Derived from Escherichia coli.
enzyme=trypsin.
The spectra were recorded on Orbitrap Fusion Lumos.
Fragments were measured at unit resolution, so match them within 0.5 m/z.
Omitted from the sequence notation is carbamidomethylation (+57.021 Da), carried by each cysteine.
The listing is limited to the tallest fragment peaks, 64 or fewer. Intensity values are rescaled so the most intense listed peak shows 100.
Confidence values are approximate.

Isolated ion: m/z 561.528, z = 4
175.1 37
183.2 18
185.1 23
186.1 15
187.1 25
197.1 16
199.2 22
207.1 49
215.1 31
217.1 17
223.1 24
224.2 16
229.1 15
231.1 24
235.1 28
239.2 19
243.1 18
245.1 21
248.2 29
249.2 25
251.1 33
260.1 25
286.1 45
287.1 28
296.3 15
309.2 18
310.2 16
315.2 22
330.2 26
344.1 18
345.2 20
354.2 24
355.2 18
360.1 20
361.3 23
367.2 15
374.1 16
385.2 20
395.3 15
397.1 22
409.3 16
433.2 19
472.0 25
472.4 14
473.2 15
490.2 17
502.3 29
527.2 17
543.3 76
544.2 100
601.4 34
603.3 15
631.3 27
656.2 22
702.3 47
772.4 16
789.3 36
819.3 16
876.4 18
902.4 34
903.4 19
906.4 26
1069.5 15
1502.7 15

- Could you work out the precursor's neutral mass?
  It comes to 2242.083 Da, via (m/z − 1.00728) × 4.

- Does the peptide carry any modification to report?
  No reportable modification.

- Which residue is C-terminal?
  Lysine, symbol K.

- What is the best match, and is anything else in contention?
  MKTIEVDDELYSYIASHTK
Confidence: 99%

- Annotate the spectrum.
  {"248.2": "y2", "385.2": "y3", "472.4": "y4", "543.3": "y5", "819.3": "y7", "906.4": "y8", "1069.5": "y9", "260.1": "b2", "361.3": "b3", "603.3": "b5", "702.3": "b6", "409.3": "b7++", "231.1": "y2-NH3", "367.2": "y3-H2O", "876.4": "y15-H2O++", "243.1": "b2-NH3", "344.1": "b3-NH3"}

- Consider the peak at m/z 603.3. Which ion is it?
  Assignment for m/z 603.3: b5, i.e. the first 5 residues (MKTIE), charge 1+.

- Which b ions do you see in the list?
  b2, b3, b5, b6 and b7.